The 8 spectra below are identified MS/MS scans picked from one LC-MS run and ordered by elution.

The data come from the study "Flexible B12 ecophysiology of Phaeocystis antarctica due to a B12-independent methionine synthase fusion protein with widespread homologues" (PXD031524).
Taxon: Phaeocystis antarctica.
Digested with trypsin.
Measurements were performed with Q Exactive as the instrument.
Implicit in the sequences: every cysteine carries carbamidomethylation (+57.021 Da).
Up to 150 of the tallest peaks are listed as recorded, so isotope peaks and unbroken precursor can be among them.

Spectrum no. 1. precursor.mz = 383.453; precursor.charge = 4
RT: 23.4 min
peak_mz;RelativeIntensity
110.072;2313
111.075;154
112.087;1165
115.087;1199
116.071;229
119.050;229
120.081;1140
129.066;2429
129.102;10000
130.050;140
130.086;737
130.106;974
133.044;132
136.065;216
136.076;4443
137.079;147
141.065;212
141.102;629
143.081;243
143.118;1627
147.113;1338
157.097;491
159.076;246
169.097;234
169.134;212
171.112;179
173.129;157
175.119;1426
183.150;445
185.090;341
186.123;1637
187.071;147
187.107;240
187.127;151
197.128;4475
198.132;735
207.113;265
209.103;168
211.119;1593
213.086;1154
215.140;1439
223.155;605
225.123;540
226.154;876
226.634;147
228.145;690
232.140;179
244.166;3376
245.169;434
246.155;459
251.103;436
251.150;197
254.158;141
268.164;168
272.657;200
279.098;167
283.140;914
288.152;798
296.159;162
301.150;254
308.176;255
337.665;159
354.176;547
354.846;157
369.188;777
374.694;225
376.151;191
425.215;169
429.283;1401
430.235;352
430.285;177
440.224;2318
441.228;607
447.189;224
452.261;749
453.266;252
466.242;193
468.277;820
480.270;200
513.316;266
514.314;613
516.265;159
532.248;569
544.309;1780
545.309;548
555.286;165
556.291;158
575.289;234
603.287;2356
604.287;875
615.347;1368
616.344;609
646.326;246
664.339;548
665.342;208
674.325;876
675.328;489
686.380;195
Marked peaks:
- imm. R-NH3, 112.087
- y1-H2O, 129.102
- y1-NH3, 130.086
- y1-H2O+i, 130.106
- imm. Y, 136.076
- imm. Y+i, 137.079
- y1, 147.113
- y4²⁺, 215.140
- b2-H2O, 225.123
- y2-H2O, 226.154
- b4-H2O²⁺, 226.634
- y2, 244.166
- y2+i, 245.169
- y5²⁺, 272.657
- b3-H2O, 296.159
- int(DGK), 301.150
- y6²⁺, 308.176
- int(RPD), 369.188
- int(PDY), 376.151
- y4, 429.283
- y4+i, 430.285
- int(ARPD), 440.224
- int(ARPD)+i, 441.228
- int(PDYA), 447.189
- b4-H2O, 452.261
- b4-H2O+i, 453.266
- int(RPDY), 532.248
- y5, 544.309
- y5+i, 545.309
- y6, 615.347
- b6-H2O, 664.339
- b6-H2O+i, 665.342
- y7, 686.380
Proposed peptides:
  EIARPDYAADGKPK | 0.90
Molecular formula: C67H107N19O22
Source protein: Methionine aminopeptidase (PANT1444_LOCUS7289, A0A7S0EDD9)
Organism: Phaeocystis antarctica

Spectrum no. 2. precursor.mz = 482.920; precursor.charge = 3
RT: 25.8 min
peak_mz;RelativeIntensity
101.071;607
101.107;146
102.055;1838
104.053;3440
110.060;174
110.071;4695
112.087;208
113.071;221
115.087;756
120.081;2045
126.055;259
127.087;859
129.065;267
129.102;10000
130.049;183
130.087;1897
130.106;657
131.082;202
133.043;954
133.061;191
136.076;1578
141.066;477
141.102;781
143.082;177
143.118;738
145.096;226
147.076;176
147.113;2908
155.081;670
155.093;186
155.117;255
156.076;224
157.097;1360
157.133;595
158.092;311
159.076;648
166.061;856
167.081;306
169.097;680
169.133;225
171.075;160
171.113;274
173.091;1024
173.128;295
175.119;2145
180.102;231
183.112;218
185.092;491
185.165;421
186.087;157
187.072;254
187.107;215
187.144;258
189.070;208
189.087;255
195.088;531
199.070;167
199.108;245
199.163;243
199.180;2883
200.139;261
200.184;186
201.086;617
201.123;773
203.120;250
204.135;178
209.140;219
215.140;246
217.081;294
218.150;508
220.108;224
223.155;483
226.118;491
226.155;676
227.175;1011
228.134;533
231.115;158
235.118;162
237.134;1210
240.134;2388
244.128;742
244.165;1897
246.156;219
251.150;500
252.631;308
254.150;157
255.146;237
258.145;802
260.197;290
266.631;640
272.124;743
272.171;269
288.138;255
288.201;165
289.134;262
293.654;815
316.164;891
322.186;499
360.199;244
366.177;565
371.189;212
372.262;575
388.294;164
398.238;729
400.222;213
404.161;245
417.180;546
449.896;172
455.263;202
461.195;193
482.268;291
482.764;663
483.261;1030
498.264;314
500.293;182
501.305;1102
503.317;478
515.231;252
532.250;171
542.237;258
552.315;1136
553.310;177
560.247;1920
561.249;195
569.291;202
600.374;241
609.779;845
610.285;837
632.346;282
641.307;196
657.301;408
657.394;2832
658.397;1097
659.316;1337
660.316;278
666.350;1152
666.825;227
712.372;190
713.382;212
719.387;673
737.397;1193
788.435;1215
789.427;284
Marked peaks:
- imm. K, 101.107
- imm. E, 102.055
- imm. M, 104.053
- y1-H2O, 129.102
- y1-NH3, 130.087
- y1-H2O+i, 130.106
- a1, 133.043
- y1, 147.113
- y2-H2O, 226.155
- y2, 244.165
- int(DGV), 272.124
- int(VMG), 288.138
- b2, 289.134
- y3, 372.262
- int(KDGV), 400.222
- b3, 404.161
- int(MGVE), 417.180
- y4, 501.305
- b5-H2O, 542.237
- b5, 560.247
- b5+i, 561.249
- y5, 600.374
- b6-H2O, 641.307
- y6, 657.394
- y6+i, 658.397
- b6, 659.316
- b6+i, 660.316
- y7, 788.435
Proposed peptides:
  CKDGVVMGVEKPK | 0.99
Molecular formula: C61H107N17O19S2
Source protein: Proteasome subunit alpha type (PANT1444_LOCUS3199, A0A7S0E4D6)
Organism: Phaeocystis antarctica

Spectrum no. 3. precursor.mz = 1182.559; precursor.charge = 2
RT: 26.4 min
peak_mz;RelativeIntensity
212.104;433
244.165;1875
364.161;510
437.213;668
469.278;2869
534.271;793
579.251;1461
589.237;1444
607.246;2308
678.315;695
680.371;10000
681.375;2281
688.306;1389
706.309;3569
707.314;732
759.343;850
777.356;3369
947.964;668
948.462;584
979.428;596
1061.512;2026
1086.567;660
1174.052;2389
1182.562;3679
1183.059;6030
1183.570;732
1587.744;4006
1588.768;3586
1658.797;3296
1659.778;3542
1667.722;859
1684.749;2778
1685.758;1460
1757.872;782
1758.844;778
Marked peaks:
- int(NP), 212.104
- y2, 244.165
- int(PEH), 364.161
- int(EHVA), 437.213
- y4, 469.278
- a5, 579.251
- b5-H2O, 589.237
- b5, 607.246
- a6, 678.315
- y6, 680.371
- y6+i, 681.375
- b6-H2O, 688.306
- b6, 706.309
- b6+i, 707.314
- b7-H2O, 759.343
- b7, 777.356
- y17²⁺, 947.964
- y17²⁺+i, 948.462
- y9, 1086.567
- parent-NH3²⁺, 1174.052
- parent²⁺, 1182.562
- parent²⁺+i, 1183.059
- parent²⁺+2i, 1183.570
- y14, 1587.744
- y15, 1658.797
- b15-NH3, 1667.722
- b15, 1684.749
- b15+i, 1685.758
- y16, 1757.872
Proposed peptides:
  ENPEHVAPTSTDYKDPNPQPK | 0.90
Molecular formula: C102H154N28O37
Source protein: Large ribosomal subunit protein uL18 C-terminal eukaryotes domain-containing protein (PANT1444_LOCUS8845, A0A7S0EHJ8)
Organism: Phaeocystis antarctica

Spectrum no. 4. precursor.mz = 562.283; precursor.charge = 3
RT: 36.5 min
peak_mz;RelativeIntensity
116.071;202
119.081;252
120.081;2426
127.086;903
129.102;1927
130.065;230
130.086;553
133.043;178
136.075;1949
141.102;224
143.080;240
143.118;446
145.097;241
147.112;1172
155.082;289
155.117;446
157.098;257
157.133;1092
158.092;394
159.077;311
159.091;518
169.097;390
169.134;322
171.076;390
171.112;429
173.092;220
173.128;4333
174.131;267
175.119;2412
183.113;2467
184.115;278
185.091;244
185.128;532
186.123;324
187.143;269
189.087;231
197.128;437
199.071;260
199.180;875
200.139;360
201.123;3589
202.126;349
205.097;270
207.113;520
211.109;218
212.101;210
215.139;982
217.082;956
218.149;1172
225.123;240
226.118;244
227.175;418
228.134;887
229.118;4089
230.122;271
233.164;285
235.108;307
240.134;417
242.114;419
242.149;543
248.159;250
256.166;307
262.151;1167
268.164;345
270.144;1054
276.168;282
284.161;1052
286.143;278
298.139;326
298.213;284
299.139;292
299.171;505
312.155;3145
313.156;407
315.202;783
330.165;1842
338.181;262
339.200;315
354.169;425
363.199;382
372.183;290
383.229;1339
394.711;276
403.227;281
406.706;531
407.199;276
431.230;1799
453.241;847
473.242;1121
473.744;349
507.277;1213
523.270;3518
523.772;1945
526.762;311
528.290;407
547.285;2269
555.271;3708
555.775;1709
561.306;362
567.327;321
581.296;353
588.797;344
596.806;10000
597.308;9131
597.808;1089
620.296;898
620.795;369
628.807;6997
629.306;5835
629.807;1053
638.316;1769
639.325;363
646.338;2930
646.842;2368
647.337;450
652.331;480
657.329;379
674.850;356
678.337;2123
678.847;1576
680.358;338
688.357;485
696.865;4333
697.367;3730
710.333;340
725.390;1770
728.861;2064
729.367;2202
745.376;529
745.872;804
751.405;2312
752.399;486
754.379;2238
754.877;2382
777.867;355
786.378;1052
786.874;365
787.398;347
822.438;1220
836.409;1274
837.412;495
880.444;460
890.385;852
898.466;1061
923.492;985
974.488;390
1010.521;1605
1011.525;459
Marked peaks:
- imm. F, 120.081
- y1-NH3, 158.092
- y1, 175.119
- a2, 201.123
- a2+i, 202.126
- b2-H2O, 211.109
- b2, 229.118
- b2+i, 230.122
- y2, 276.168
- b3-H2O, 312.155
- b3-H2O+i, 313.156
- b3, 330.165
- y3, 363.199
- y10-CH4SO²⁺, 523.270
- y10-CH4SO²⁺+i, 523.772
- y9²⁺, 526.762
- y5, 547.285
- y10²⁺, 555.271
- y10²⁺+i, 555.775
- y11-CH4SO²⁺, 596.806
- y11-CH4SO²⁺+i, 597.308
- y11-CH4SO²⁺+2i, 597.808
- y11-NH3²⁺, 620.296
- y11-NH3²⁺+i, 620.795
- y11²⁺, 628.807
- y11²⁺+i, 629.306
- y11²⁺+2i, 629.807
- y12-CH4SO²⁺, 646.338
- y12-CH4SO²⁺+i, 646.842
- y12²⁺, 678.337
- y13-CH4SO²⁺, 696.865
- y13-CH4SO²⁺+i, 697.367
- y13²⁺, 728.861
- y13²⁺+i, 729.367
- y14-CH4SO²⁺, 754.379
- y14-CH4SO²⁺+i, 754.877
- y14-NH3²⁺, 777.867
- y14²⁺, 786.378
- y14²⁺+i, 786.874
- y7-NH3, 787.398
Proposed peptides:
  LDTVFGTM[Oxidation]TRPSSTR | 0.99
Molecular formula: C70H117N21O25S
Source protein: Large ribosomal subunit protein uL4 C-terminal domain-containing protein (PANT1444_LOCUS7470, A0A7S0EDW9)
Organism: Phaeocystis antarctica

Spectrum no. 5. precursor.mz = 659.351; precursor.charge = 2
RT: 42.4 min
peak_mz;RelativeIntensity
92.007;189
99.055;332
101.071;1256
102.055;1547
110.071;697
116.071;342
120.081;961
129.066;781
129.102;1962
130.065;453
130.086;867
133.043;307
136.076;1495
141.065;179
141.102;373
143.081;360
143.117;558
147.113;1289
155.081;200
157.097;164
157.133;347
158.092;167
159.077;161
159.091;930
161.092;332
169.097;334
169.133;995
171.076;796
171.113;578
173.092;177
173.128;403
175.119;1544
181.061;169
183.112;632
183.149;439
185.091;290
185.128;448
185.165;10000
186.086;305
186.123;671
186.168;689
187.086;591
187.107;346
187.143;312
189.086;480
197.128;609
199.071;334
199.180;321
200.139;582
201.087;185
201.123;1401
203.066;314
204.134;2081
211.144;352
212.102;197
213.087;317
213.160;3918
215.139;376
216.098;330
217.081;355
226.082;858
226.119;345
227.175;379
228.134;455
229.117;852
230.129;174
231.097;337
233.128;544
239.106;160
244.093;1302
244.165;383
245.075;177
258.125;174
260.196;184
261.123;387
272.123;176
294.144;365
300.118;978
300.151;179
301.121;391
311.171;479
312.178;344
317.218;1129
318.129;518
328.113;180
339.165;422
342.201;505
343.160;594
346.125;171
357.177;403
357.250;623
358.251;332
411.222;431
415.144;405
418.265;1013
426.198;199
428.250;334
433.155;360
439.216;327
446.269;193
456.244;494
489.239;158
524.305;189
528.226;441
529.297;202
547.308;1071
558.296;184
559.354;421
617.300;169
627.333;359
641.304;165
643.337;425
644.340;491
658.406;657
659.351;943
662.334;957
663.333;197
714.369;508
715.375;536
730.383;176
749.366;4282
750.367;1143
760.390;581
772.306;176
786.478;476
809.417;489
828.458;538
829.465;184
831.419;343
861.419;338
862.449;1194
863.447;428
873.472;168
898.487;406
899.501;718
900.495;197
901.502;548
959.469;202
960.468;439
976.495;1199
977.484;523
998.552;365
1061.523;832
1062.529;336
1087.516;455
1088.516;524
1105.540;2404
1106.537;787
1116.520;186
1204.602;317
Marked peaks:
- imm. E, 102.055
- y1-H2O, 129.102
- y1-NH3, 130.086
- int(LG-CO), 143.117
- y1, 147.113
- int(LG), 171.113
- int(IS-CO), 173.128
- int(IS-H2O), 183.112
- a2, 185.165
- y2-H2O, 186.123
- a2+i, 186.168
- y2-NH3, 187.107
- int(TL-CO), 187.143
- int(TL-H2O), 197.128
- int(NI-CO), 200.139
- int(IS), 201.123
- int(SD), 203.066
- y2, 204.134
- int(ET-H2O), 213.087
- b2, 213.160
- int(TL), 215.139
- int(EN-CO), 216.098
- int(DE-CO), 217.081
- int(EN-H2O), 226.082
- int(NI), 228.134
- int(VE), 229.117
- int(ET), 231.097
- int(EN), 244.093
- int(DE), 245.075
- y3, 317.218
- int(DET-H2O), 328.113
- int(ENI-H2O), 339.165
- b3, 342.201
- int(VEN), 343.160
- int(DET), 346.125
- int(ENI), 357.177
- y4, 418.265
- a4, 428.250
- int(SDET), 433.155
- b4-NH3, 439.216
- b4, 456.244
- y5-H2O, 529.297
- y5, 547.308
- parent²⁺, 659.351
- y6, 662.334
- y6+i, 663.333
- y7, 749.366
- y7+i, 750.367
- y8, 862.449
- y8+i, 863.447
- y9-NH3, 959.469
- y9, 976.495
- y10-H2O, 1087.516
- y10-NH3, 1088.516
- y10, 1105.540
- y10+i, 1106.537
- y11, 1204.602
Proposed peptides:
  LVENISDETLGK | 0.99
Molecular formula: C56H96N14O22
Source protein: Calmodulin (PANT1444_LOCUS21147, A0A7S0I5E3)
Organism: Phaeocystis antarctica

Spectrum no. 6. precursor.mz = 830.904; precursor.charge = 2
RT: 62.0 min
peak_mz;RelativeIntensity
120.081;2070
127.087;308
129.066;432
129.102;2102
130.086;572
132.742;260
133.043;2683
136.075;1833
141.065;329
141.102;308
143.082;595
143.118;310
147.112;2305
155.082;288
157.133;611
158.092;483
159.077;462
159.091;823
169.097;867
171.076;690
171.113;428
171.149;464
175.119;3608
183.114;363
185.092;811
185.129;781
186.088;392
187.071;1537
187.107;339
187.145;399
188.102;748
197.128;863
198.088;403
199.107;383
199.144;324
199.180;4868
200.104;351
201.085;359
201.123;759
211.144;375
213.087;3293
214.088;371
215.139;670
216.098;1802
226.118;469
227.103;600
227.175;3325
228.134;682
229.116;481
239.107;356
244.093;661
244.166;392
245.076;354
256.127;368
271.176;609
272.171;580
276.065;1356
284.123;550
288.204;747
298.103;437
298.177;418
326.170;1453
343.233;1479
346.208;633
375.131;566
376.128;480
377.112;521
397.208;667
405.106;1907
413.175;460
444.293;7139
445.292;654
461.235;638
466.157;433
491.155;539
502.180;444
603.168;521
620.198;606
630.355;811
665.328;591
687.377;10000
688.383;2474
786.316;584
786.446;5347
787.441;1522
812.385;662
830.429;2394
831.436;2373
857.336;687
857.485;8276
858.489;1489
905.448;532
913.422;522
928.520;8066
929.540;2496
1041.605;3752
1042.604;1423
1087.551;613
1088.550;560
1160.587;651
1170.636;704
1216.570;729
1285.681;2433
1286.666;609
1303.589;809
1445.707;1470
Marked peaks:
- int(GA), 129.066
- imm. C(cam), 133.043
- int(AA), 143.082
- int(AV-CO), 143.118
- int(LA-CO), 157.133
- y1-NH3, 158.092
- int(AD-CO), 159.077
- int(AV), 171.113
- y1, 175.119
- int(LA), 185.129
- int(AD), 187.071
- a2, 188.102
- b2-H2O, 198.088
- b2, 216.098
- int(AVG), 228.134
- int(GAD), 244.093
- int(DE), 245.076
- y2-NH3, 271.176
- int(CD), 276.065
- y2, 288.204
- b3, 376.128
- int(TCD), 377.112
- int(CDE), 405.106
- y4, 444.293
- y4+i, 445.292
- b4, 491.155
- b5-NH3, 603.168
- b5, 620.198
- y6, 630.355
- y7, 687.377
- y7+i, 688.383
- b7-H2O, 786.316
- y8, 786.446
- y9, 857.485
- y9+i, 858.489
- y10, 928.520
- y11, 1041.605
- y11+i, 1042.604
- y13, 1285.681
- y14, 1445.707
Proposed peptides:
  NTCDELAAVGADGVIR | 0.99
Molecular formula: C67H113N21O26S

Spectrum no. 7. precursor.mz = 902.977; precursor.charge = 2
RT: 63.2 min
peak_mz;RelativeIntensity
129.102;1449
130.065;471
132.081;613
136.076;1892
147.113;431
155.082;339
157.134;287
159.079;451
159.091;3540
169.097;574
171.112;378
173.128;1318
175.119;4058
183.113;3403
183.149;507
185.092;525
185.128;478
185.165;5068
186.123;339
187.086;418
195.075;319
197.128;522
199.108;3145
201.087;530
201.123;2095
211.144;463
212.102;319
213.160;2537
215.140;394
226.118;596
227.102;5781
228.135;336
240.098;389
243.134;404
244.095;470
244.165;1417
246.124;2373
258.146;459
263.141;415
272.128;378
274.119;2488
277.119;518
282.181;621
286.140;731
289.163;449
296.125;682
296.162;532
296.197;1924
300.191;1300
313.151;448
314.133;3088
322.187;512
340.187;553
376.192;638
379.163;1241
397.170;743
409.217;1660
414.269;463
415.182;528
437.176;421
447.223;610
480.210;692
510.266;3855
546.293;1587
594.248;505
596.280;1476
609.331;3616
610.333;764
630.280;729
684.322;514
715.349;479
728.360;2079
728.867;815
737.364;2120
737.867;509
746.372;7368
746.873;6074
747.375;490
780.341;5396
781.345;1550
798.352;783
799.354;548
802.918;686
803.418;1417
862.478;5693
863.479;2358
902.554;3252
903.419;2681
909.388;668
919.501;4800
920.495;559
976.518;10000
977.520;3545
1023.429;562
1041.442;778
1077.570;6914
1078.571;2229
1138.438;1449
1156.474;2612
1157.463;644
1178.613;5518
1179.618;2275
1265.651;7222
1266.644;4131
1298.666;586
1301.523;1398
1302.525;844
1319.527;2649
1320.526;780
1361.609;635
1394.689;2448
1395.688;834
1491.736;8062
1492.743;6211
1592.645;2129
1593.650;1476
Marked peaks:
- a2, 173.128
- y1, 175.119
- b2-H2O, 183.113
- b2, 201.123
- int(GPG), 212.102
- int(VVT-H2O), 282.181
- b3-H2O, 296.197
- int(VVT), 300.191
- y2, 322.187
- y3, 409.217
- y4, 510.266
- y5, 609.331
- y5+i, 610.333
- y15-H2O²⁺, 737.364
- y15-H2O²⁺+i, 737.867
- y15²⁺, 746.372
- y15²⁺+i, 746.873
- y15²⁺+2i, 747.375
- y16²⁺, 802.918
- y8, 862.478
- y8+i, 863.479
- y9, 919.501
- b13-H2O, 1178.613
- b13-H2O+i, 1179.618
- y14, 1394.689
- y14+i, 1395.688
- y15, 1491.736
- y15+i, 1492.743
Proposed peptides:
  VTLPGSTMVGPGVVTSFR | 0.90
Molecular formula: C80H133N21O24S

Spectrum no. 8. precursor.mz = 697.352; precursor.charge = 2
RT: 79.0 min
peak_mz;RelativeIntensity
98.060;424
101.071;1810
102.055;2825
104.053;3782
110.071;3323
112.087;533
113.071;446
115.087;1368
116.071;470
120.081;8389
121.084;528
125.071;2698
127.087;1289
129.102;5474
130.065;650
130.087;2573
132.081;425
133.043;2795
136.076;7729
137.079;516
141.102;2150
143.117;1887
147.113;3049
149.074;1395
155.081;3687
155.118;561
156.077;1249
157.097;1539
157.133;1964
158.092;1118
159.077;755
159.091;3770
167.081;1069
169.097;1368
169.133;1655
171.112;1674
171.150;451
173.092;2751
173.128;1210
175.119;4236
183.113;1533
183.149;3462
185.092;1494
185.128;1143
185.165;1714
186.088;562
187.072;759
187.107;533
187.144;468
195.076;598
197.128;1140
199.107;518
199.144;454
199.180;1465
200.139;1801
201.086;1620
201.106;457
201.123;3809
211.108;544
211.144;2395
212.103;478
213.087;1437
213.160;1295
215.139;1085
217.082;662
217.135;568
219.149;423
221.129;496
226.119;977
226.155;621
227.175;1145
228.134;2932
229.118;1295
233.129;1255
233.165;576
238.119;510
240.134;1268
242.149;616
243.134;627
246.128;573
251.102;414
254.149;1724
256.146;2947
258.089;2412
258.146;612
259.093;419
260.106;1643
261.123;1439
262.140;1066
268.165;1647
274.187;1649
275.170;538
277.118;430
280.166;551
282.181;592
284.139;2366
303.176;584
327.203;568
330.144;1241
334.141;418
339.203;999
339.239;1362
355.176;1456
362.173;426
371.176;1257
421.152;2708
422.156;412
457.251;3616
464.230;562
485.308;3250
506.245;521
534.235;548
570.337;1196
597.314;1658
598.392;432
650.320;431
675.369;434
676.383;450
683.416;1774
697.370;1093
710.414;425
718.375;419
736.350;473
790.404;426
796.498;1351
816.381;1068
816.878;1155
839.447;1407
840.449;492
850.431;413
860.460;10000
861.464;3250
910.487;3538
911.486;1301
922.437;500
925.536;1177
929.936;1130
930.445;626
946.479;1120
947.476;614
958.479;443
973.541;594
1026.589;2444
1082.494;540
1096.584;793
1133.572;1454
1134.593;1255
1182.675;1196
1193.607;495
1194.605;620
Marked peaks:
- imm. E, 102.055
- imm. R-NH3, 112.087
- imm. F, 120.081
- imm. F+i, 121.084
- imm. C(cam), 133.043
- imm. Y, 136.076
- imm. Y+i, 137.079
- y1-NH3, 158.092
- y1, 175.119
- a2, 233.129
- b2, 261.123
- int(PLA), 282.181
- y3, 303.176
- int(PCI), 371.176
- b3, 421.152
- b3+i, 422.156
- b4, 534.235
- y6, 650.320
- y8, 860.460
- y8+i, 861.464
- y9, 973.541
- y10, 1133.572
Proposed peptides:
  YPCIPLAFEAGR | 0.90
Molecular formula: C64H96N16O17S
Source protein: 1-deoxy-D-xylulose 5-phosphate reductoisomerase, apicoplastic (PANT1444_LOCUS19173, A0A7S0I114)
Organism: Phaeocystis antarctica